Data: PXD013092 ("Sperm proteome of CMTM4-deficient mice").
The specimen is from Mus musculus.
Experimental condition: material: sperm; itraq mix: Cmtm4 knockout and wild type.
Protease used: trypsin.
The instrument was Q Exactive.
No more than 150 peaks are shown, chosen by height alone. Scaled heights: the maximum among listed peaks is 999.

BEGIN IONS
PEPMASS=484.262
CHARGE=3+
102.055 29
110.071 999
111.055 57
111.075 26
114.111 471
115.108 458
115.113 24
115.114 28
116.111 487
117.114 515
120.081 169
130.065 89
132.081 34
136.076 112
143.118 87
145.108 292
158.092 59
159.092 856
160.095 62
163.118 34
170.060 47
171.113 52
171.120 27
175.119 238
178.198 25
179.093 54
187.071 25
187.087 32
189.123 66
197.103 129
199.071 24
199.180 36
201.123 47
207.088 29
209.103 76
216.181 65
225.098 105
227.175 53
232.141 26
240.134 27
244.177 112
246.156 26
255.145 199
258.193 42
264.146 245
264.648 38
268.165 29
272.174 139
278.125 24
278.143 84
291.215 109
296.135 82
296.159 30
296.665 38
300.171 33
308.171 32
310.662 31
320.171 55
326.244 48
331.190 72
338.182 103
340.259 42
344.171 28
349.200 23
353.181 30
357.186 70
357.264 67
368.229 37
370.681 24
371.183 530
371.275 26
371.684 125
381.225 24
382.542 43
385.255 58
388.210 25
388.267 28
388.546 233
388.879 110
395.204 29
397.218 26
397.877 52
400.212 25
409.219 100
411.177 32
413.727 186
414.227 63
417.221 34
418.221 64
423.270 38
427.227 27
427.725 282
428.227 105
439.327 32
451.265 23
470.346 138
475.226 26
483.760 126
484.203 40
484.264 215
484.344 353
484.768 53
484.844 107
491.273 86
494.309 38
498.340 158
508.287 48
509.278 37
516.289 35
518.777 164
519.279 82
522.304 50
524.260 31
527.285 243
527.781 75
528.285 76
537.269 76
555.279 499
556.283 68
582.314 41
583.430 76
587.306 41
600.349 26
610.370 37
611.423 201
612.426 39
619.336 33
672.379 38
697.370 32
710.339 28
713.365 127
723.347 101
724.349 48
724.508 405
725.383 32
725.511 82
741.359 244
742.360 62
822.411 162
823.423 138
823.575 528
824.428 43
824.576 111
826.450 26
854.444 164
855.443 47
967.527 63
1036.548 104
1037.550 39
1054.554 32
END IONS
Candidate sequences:
- [iTRAQ4plex]-WSHWILSHAVA | 99%
Elemental formula: C67[13C]3H99N18[15N]O15 | Explained intensity: 57% | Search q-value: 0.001 | Source protein: Argininosuccinate lyase (Asl, Q91YI0) | Protein's organism: Mus musculus | Termini: one end was not made by the enzyme | Order taken from the database: H8-A9, V10-A11
Marked peaks:
* 110.071 = H immonium
* 111.075 = H immonium isotope
* 114.111 = tag reporter
* 115.108 = tag reporter
* 115.113 = tag reporter
* 115.114 = tag reporter
* 116.111 = tag reporter
* 117.114 = tag reporter
* 145.108 = cleaved tag
* 159.092 = W immonium
* 160.095 = W immonium isotope
* 171.113 = y(2)-H2O
* 189.123 = y(2)
* 197.103 = int SH-CO
* 199.180 = int IL-CO
* 201.123 = int LS
* 207.088 = int SH-H2O
* 209.103 = int HA
* 225.098 = int SH
* 227.175 = int IL
* 272.174 = int WI-CO
* 278.125 = int SHA-H2O
* 278.143 = b(3)++
* 296.135 = int SHA
* 300.171 = int WI
* 308.171 = int HAV
* 320.171 = int LSH-H2O
* 331.190 = b(1)
* 338.182 = int LSH
* 371.183 = b(4)++
* 371.684 = b(4)++ isotope
* 395.204 = int SHAV
* 397.218 = y(4)
* 400.212 = b(2)-H2O
* 409.219 = int LSHA
* 411.177 = int SHW
* 418.221 = b(2)
* 427.725 = b(5)++
* 428.227 = b(5)++ isotope
* 451.265 = int ILSH
* 484.264 = p+++
* 518.777 = b(7)-H2O++
* 519.279 = b(7)-H2O++ isotope
* 524.260 = int SHWI
* 527.285 = a(3)
* 528.285 = a(3) isotope
* 537.269 = b(3)-H2O
* 555.279 = b(3)
* 556.283 = b(3) isotope
* 587.306 = b(8)-H2O++
* 713.365 = a(4)
* 723.347 = b(4)-H2O
* 724.349 = b(4)-H2O isotope
* 741.359 = b(4)
* 742.360 = b(4) isotope
* 826.450 = a(5)
* 854.444 = b(5)
* 855.443 = b(5) isotope
* 967.527 = b(6)
* 1036.548 = b(7)-H2O
* 1037.550 = b(7)-H2O isotope
* 1054.554 = b(7)